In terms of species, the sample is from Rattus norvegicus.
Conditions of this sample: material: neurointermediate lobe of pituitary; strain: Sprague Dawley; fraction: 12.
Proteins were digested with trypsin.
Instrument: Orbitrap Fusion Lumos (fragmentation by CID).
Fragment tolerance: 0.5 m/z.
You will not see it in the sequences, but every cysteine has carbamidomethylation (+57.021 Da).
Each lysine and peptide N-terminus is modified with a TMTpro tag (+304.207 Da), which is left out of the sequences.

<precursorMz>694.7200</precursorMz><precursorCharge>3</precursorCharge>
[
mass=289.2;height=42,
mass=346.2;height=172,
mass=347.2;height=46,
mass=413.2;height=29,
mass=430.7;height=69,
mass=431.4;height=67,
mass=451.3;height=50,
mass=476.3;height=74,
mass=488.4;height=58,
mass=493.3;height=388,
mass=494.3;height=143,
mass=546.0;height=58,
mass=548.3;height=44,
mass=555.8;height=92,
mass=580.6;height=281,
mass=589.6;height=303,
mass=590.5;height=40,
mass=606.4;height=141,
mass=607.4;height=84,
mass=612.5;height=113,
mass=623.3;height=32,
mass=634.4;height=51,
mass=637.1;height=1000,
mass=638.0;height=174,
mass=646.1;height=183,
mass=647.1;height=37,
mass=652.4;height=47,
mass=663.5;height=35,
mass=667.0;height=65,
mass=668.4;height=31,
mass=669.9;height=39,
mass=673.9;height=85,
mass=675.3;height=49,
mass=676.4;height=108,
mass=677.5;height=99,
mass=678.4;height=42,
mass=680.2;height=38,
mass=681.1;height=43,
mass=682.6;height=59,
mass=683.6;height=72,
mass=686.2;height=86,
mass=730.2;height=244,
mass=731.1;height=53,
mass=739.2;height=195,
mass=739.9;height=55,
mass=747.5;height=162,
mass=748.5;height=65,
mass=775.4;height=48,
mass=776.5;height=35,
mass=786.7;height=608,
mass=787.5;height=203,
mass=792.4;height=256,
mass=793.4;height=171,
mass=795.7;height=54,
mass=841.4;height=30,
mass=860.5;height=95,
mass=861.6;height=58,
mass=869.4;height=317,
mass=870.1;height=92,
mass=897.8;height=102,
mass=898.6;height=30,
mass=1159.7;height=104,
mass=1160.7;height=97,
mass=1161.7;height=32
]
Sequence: TDLLLDDSLVSLFGNR (confident, 99%)
PTMs: only the fixed ones
Molecular formula: C86[13C]7H153N21[15N]2O30
Calculated monoisotopic mass: 2081.1329 Da
Share of listed intensity explained: 67%
Bonds covered: 9 of 15
Neutral mass: 2081.138 Da
Termini: one end was not made by the enzyme
Residues the ladder does not order: T1-L3, D6-S8, V10-S11, N15-R16
Assigned peaks:
[
mass=289.2;height=42 "y_2",
mass=346.2;height=172 "y_3",
mass=347.2;height=46 "n/a",
mass=413.2;height=29 "n/a",
mass=430.7;height=69 "n/a",
mass=431.4;height=67 "n/a",
mass=451.3;height=50 "n/a",
mass=476.3;height=74 "y_4-NH3",
mass=488.4;height=58 "n/a",
mass=493.3;height=388 "y_4",
mass=494.3;height=143 "y_4 isotope",
mass=546.0;height=58 "n/a",
mass=548.3;height=44 "n/a",
mass=555.8;height=92 "n/a",
mass=580.6;height=281 "b_8-H2O 2+",
mass=589.6;height=303 "b_8 2+",
mass=590.5;height=40 "n/a",
mass=606.4;height=141 "y_5",
mass=607.4;height=84 "n/a",
mass=612.5;height=113 "n/a",
mass=623.3;height=32 "n/a",
mass=634.4;height=51 "b_3",
mass=637.1;height=1000 "b_9-H2O 2+",
mass=638.0;height=174 "n/a",
mass=646.1;height=183 "b_9 2+",
mass=647.1;height=37 "n/a",
mass=652.4;height=47 "n/a",
mass=663.5;height=35 "n/a",
mass=667.0;height=65 "n/a",
mass=668.4;height=31 "y_12 2+",
mass=669.9;height=39 "n/a",
mass=673.9;height=85 "n/a",
mass=675.3;height=49 "y_6-H2O",
mass=676.4;height=108 "y_6-NH3",
mass=677.5;height=99 "n/a",
mass=678.4;height=42 "n/a",
mass=680.2;height=38 "n/a",
mass=681.1;height=43 "n/a",
mass=682.6;height=59 "n/a",
mass=683.6;height=72 "n/a",
mass=686.2;height=86 "n/a",
mass=730.2;height=244 "b_11-H2O 2+",
mass=731.1;height=53 "n/a",
mass=739.2;height=195 "b_11 2+",
mass=739.9;height=55 "n/a",
mass=747.5;height=162 "b_4",
mass=748.5;height=65 "b_4 isotope",
mass=775.4;height=48 "y_7-NH3",
mass=776.5;height=35 "n/a",
mass=786.7;height=608 "b_12-H2O 2+",
mass=787.5;height=203 "n/a",
mass=792.4;height=256 "y_7",
mass=793.4;height=171 "n/a",
mass=795.7;height=54 "n/a",
mass=841.4;height=30 "n/a",
mass=860.5;height=95 "b_5",
mass=861.6;height=58 "b_5 isotope",
mass=869.4;height=317 "b_13 2+",
mass=870.1;height=92 "n/a",
mass=897.8;height=102 "b_14 2+",
mass=898.6;height=30 "n/a",
mass=1159.7;height=104 "b_8-H2O",
mass=1160.7;height=97 "n/a",
mass=1161.7;height=32 "n/a"
]